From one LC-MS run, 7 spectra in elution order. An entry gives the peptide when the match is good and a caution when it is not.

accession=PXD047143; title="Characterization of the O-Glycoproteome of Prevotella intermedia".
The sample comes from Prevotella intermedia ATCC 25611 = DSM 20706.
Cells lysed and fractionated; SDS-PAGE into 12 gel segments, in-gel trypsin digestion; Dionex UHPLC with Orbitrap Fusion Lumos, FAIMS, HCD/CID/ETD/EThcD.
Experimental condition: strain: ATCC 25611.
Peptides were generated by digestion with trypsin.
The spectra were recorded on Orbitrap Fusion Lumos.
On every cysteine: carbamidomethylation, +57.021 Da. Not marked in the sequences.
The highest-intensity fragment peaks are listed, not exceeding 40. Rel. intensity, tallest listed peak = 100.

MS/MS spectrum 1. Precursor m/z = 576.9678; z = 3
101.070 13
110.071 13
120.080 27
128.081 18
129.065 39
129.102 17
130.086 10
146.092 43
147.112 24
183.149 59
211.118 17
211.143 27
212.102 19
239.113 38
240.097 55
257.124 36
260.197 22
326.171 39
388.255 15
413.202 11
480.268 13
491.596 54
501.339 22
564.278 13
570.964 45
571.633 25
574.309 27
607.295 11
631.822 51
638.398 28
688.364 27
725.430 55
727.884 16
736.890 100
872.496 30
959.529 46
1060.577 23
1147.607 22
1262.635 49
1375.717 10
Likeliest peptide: QQPLN(deam)STSFSHLQLK
Confidence: 99%
Matched intensity: 86%; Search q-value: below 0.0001; Precursor neutral mass: 1727.882 Da; Stretches of unproven order: none
Annotation: 147.11 = y1+, 260.20 = y2+, 388.26 = y3+, 501.34 = y4+, 638.40 = y5+, 725.43 = y6+, 872.50 = y7+, 959.53 = y8+, 480.27 = y8++, 1060.58 = y9+, 1147.61 = y10+, 574.31 = y10++, 1262.64 = y11+, 631.82 = y11++, 1375.72 = y12+, 688.36 = y12++, 736.89 = y13++, 491.60 = y13+++, 257.12 = b2+, 129.10 = y1-H2O+, 130.09 = y1-NH3+, 727.88 = y13-H2O++, 239.11 = b2-H2O+, 240.10 = b2-NH3+, 564.28 = b5-H2O+, 101.07 = a1+, 570.96 = precursor-H2O+++, 183.15 = int. PL-CO, 211.14 = int. PL, 326.17 = int. PLN(deam), 413.20 = int. PLN(deam)S, 110.07 = H immonium, 120.08 = F immonium

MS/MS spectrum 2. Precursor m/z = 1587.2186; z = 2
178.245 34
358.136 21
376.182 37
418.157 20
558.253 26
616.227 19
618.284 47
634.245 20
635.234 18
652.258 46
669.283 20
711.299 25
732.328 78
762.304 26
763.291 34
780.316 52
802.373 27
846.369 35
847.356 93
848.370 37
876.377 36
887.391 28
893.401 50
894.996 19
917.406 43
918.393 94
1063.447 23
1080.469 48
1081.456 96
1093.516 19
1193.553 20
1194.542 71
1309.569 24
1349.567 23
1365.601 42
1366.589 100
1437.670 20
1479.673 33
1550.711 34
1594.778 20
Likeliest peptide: FSTSNDQIISPASQM(ox)ALGDIYAN(deam)NNQNDK
Confidence: 85%
Close rivals: FSTSNDQIISPASQM(ox)ALGDIYANN(deam)NQNDK, probability 5%
The doubt is over which residue is modified.
Matched intensity: 70%; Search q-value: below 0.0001; Precursor neutral mass: 3172.423 Da; Stretches of unproven order: F1-D6, I9-S10, P11-M15, N25-Q26, N27-K29
Annotation, assuming the first: 376.18 = y3+, 618.28 = y5+, 732.33 = y6+, 847.36 = y7+, 918.39 = y8+, 1081.46 = y9+, 1194.54 = y10+, 1309.57 = y11+, 1366.59 = y12+, 1479.67 = y13+, 1550.71 = y14+, 652.26 = b6+, 780.32 = b7+, 893.40 = b8+, 1093.52 = b10+, 1063.45 = y9-H2O+, 1349.57 = y12-NH3+, 634.25 = b6-H2O+, 635.23 = b6-NH3+, 762.30 = b7-H2O+, 763.29 = b7-NH3+, 876.38 = b8-NH3+, 358.14 = int. NDQ, 418.16 = int. TSND

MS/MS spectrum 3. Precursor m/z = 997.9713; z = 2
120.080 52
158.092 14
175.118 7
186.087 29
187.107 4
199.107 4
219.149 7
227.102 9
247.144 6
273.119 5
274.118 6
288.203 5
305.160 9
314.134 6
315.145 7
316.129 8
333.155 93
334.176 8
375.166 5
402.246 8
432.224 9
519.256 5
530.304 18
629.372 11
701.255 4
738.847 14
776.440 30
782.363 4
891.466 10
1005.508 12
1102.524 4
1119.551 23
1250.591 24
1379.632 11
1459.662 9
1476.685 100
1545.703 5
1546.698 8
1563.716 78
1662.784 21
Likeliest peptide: NAFVSPEMNNDFVQNLR
Confidence: 99%
Matched intensity: 98%; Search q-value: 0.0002; Precursor neutral mass: 1993.928 Da; Stretches of unproven order: N1-A2
Annotation: 175.12 = y1+, 288.20 = y2+, 402.25 = y3+, 530.30 = y4+, 629.37 = y5+, 776.44 = y6+, 891.47 = y7+, 1005.51 = y8+, 1119.55 = y9+, 1250.59 = y10+, 1379.63 = y11+, 1476.69 = y12+, 738.85 = y12++, 1563.72 = y13+, 782.36 = y13++, 1662.78 = y14+, 186.09 = b2+, 333.16 = b3+, 432.22 = b4+, 519.26 = b5+, 1102.52 = y9-NH3+, 1459.66 = y12-NH3+, 1545.70 = y13-H2O+, 1546.70 = y13-NH3+, 315.15 = b3-H2O+, 316.13 = b3-NH3+, 158.09 = a2+, 305.16 = a3+, 187.11 = int. VS, 199.11 = int. PE-CO, 219.15 = int. FV-CO, 227.10 = int. PE, 247.14 = int. FV, 314.13 = int. SPE, 334.18 = int. FVS, 701.26 = int. PEMNND, 120.08 = F immonium

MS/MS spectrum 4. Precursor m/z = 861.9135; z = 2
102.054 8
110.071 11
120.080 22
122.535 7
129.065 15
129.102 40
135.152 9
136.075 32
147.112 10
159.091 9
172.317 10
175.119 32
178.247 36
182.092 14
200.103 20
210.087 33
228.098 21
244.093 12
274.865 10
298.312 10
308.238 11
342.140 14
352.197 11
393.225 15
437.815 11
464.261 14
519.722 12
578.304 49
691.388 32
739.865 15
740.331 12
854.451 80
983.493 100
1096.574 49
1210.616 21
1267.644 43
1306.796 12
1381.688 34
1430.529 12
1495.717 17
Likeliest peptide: (ac)-NANNGNIEYINAAFR
Confidence: 80%
Close rivals: something else, probability 20%
Precursor neutral mass: 1721.812 Da
Annotation: 175.12 = y1+, 393.23 = y3+, 464.26 = y4+, 578.30 = y5+, 691.39 = y6+, 854.45 = y7+, 983.49 = y8+, 1096.57 = y9+, 1210.62 = y10+, 1267.64 = y11+, 1381.69 = y12+, 1495.72 = y13+, 228.10 = b2+, 342.14 = b3+, 740.33 = b7+, 210.09 = b2-H2O+, 129.07 = a1+, 200.10 = a2+, 102.05 = E immonium, 120.08 = F immonium, 136.08 = Y immonium

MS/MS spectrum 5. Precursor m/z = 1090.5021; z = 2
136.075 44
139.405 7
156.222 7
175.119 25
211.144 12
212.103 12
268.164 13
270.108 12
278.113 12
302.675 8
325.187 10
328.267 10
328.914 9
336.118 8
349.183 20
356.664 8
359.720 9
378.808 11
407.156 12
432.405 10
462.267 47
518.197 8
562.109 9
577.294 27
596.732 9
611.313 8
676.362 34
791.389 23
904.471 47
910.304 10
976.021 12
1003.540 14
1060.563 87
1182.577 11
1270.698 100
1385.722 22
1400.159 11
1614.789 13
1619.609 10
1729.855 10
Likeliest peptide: EGTYDN(deam)NDPIGVLDVDISSR
Confidence: 50%
Close rivals: EGTYDNN(deam)DPIGVLDVDISSR, probability 45%
The doubt is over which residue is modified.
Precursor neutral mass: 2178.990 Da
Annotation, assuming the first: 175.12 = y1+, 349.18 = y3+, 462.27 = y4+, 577.29 = y5+, 676.36 = y6+, 791.39 = y7+, 904.47 = y8+, 1003.54 = y9+, 1060.56 = y10+, 1270.70 = y12+, 1385.72 = y13+, 1614.79 = y15+, 910.30 = b8+, 270.11 = b3-H2O+, 211.14 = int. PI, 268.16 = int. PIG, 136.08 = Y immonium

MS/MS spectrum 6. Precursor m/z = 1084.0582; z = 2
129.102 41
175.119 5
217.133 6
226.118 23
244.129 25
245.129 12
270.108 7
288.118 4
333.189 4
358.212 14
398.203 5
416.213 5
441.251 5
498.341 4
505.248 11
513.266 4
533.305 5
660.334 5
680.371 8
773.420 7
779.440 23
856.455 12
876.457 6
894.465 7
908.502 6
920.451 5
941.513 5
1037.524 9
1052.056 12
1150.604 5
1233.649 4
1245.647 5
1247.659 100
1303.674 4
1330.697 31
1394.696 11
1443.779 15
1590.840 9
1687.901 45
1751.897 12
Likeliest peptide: ATDKPFLM(ox)PIE(me)DVFSITGR
Confidence: 90%
Matched intensity: 82%; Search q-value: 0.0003; Organism: Prevotella intermedia; Precursor neutral mass: 2166.102 Da; Stretches of unproven order: A1-D3, S15-I16, T17-G18
Annotation: 175.12 = y1+, 333.19 = y3+, 533.31 = y5+, 680.37 = y6+, 779.44 = y7+, 894.47 = y8+, 1037.52 = y9+, 1150.60 = y10+, 1247.66 = y11+, 1394.70 = y12+, 1751.90 = y15+, 876.46 = y15++, 288.12 = b3+, 416.21 = b4+, 513.27 = b5+, 660.33 = b6+, 773.42 = b7+, 920.45 = b8+, 1330.70 = y12-CH4SO+, 1443.78 = y13-CH4SO+, 1590.84 = y14-CH4SO+, 1687.90 = y15-CH4SO+, 270.11 = b3-H2O+, 398.20 = b4-H2O+, 856.46 = b8-CH4SO+, 1052.06 = precursor-CH4SO++, 217.13 = int. PF-CO, 244.13 = int. DK, 245.13 = int. PF, 358.21 = int. PFL, 505.25 = int. PFLM(ox)

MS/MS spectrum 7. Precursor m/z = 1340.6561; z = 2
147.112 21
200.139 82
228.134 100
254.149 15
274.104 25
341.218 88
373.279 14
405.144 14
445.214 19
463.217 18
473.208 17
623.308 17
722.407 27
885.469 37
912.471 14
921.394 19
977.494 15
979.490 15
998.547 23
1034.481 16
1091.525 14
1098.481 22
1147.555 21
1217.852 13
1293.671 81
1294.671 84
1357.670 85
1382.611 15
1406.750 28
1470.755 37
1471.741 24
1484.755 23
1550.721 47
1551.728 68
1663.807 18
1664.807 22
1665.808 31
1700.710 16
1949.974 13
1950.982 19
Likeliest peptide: NIIMSGEYDSVLPM(ox)DIYGEYLIK at M+1
Confidence: 85%
Close rivals: NIIMSGEYDSVLP(ox)MDIYGEYLIK at M+1, probability 5%
The doubt is over which residue is modified.
Matched intensity: 61%; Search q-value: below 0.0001; Organism: Prevotella intermedia; Precursor neutral mass: 2679.298 Da (M+1 peak); Stretches of unproven order: N1-I2, M4-V11, P13-D15, G18-Y20
Annotation, assuming the first: 147.11 = y1+, 373.28 = y3+, 722.41 = y6+, 885.47 = y7+, 998.55 = y8+, 1357.67 = y11+, 1470.76 = y12+, 228.13 = b2+, 341.22 = b3+, 1293.67 = y11-CH4SO+, 1406.75 = y12-CH4SO+, 200.14 = a2+, 274.10 = int. SGE, 405.14 = int. MSGE, 463.22 = int. IYGE, 473.21 = int. LPM(ox)D, 1294.67 = y11-CH4SO+ iso1